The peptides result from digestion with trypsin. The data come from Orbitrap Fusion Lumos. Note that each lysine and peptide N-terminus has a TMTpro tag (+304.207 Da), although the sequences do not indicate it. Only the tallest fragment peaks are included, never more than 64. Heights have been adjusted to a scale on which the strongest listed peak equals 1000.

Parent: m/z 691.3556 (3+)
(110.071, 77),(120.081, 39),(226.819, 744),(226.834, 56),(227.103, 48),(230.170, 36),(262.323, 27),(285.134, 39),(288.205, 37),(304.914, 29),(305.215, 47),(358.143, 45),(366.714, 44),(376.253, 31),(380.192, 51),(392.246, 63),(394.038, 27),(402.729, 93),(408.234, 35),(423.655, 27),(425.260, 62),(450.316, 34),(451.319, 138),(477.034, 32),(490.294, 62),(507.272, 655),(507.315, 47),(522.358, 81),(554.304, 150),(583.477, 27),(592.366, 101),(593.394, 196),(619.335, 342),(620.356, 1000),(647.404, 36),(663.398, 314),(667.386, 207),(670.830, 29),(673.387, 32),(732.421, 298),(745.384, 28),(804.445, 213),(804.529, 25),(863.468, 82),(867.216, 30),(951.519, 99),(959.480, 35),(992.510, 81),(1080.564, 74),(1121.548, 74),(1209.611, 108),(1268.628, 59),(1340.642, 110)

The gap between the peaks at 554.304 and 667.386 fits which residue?
The spacing comes out at 113.082. That corresponds to leucine or isoleucine (L/I), residue mass 113.084.

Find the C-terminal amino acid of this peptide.
R, arginine.

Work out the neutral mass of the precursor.
2071.045 Da = 3 × (m/z − 1.00728).

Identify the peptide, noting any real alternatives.
ANELMEEFHIEHLR, confident

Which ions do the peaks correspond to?
110.071 imm(H), 120.081 imm(F), 288.205 y2, 305.215 intact tag, 376.253 b1, 380.192 int(HIE), 402.729 y6(2+), 408.234 y3-NH3, 425.260 y3, 490.294 b2, 554.304 y4, 619.335 b3, 667.386 y5, 670.830 y10(2+), 732.421 b4, 804.445 y6, 863.468 b5, 951.519 y7, 992.510 b6, 1080.564 y8, 1121.548 b7, 1209.611 y9, 1268.628 b8, 1340.642 y10

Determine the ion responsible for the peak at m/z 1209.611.
The ion y9 gives the peak at m/z 1209.611; it corresponds to the last 9 residues (EEFHIEHLR), charge 1+.